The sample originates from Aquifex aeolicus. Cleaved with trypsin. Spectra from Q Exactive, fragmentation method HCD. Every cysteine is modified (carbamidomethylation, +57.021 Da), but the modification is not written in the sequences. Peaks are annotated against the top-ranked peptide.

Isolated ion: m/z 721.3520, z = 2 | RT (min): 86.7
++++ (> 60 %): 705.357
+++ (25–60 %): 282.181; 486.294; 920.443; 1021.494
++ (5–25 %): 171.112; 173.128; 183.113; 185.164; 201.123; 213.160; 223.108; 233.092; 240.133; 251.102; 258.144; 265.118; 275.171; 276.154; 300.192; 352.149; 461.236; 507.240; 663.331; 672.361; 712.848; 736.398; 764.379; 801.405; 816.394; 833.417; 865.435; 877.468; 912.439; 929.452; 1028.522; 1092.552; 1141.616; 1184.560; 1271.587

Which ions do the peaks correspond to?
275.171 y3 +GAK
461.236 y5 +GE
705.357 y7 +PF
833.417 y8 +Q
920.443 y9 +S
1021.494 y10 +T
1184.560 y11 +Y
1271.587 y12 +S
171.112 b2 +GL
258.144 b3 +S
201.123 y2-NH3
240.133 b3-H2O
816.394 b8-H2O
223.108 int(SY-CO)
233.092 int(SY-H2O)
251.102 int(SY)
265.118 int(YT)
352.149 int(SYT)

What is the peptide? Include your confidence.
GLSYTSQPFGEGAK (confident, 99%)

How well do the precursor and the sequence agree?
Calculated m/z 721.3515 implies an error of +0.7 ppm.

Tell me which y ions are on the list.
y3, y5, y7, y8, y9, y10, y11 and y12.